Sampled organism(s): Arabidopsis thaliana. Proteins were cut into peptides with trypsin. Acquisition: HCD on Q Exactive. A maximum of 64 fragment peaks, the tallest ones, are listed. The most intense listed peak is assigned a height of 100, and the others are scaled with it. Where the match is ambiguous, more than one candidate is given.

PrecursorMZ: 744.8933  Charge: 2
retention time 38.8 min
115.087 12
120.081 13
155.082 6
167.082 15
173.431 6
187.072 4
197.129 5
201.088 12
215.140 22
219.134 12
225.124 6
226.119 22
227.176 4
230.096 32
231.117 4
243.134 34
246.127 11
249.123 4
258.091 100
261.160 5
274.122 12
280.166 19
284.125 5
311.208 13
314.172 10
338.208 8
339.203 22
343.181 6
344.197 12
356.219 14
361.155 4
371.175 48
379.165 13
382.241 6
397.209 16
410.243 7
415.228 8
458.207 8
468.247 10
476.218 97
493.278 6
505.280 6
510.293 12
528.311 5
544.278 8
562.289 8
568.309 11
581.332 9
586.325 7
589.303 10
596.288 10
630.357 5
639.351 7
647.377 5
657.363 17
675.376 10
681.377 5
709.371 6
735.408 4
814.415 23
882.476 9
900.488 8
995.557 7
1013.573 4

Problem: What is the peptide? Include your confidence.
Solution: ELLFTAPGALPC[Carbamidomethyl]LS, very strong, 99%

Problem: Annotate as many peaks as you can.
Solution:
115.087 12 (n/a)
120.081 13 (Imm-F)
155.082 6 (n/a)
167.082 15 (n/a)
173.431 6 (n/a)
187.072 4 (n/a)
197.129 5 (n/a)
201.088 12 (n/a)
215.140 22 (a2+)
219.134 12 (y2+)
225.124 6 (b2-H2O+)
226.119 22 (internal-APG)
227.176 4 (n/a)
230.096 32 (n/a)
231.117 4 (n/a)
243.134 34 (b2+)
246.127 11 (n/a)
249.123 4 (n/a)
258.091 100 (n/a)
261.160 5 (n/a)
274.122 12 (n/a)
280.166 19 (n/a)
284.125 5 (n/a)
311.208 13 (n/a)
314.172 10 (n/a)
338.208 8 (b3-H2O+)
339.203 22 (internal-PGAL)
343.181 6 (n/a)
344.197 12 (n/a)
356.219 14 (b3+)
361.155 4 (y3-H2O+)
371.175 48 (internal-LPC[Carbamidomethyl])
379.165 13 (y3+)
382.241 6 (n/a)
397.209 16 (n/a)
410.243 7 (n/a)
415.228 8 (n/a)
458.207 8 (y4-H2O+)
468.247 10 (n/a)
476.218 97 (y4+)
493.278 6 (n/a)
505.280 6 (n/a)
510.293 12 (n/a)
528.311 5 (n/a)
544.278 8 (n/a)
562.289 8 (n/a)
568.309 11 (n/a)
581.332 9 (n/a)
586.325 7 (b5-H2O+)
589.303 10 (y5+)
596.288 10 (internal-PGALPC[Carbamidomethyl])
630.357 5 (n/a)
639.351 7 (n/a)
647.377 5 (a6+)
657.363 17 (b6-H2O+)
675.376 10 (b6+)
681.377 5 (n/a)
709.371 6 (n/a)
735.408 4 (n/a)
814.415 23 (y8+)
882.476 9 (b9-H2O+)
900.488 8 (b9+)
995.557 7 (b10-H2O+)
1013.573 4 (b10+)

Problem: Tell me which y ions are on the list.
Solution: y2, y3, y4, y5 and y8.